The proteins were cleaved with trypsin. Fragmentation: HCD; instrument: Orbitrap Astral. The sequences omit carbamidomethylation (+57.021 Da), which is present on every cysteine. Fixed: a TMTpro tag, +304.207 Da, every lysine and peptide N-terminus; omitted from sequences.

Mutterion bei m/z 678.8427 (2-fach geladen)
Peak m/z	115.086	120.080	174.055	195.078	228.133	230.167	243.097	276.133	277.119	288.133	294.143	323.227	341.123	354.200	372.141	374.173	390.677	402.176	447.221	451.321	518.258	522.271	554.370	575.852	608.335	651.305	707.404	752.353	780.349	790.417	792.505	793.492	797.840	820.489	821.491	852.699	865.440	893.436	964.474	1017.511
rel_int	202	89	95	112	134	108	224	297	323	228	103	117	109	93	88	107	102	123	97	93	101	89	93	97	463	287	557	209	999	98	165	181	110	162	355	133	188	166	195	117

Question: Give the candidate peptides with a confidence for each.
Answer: CGEEIAVQF - very strong

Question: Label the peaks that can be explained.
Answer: imm F 120.080; y2-H2O 276.133; y2-NH3 277.119; y2 294.143; y4-NH3 447.221; b2 522.271; b3 651.305; a4 752.353; b4 780.349; a5 865.440; b5 893.436; b6 964.474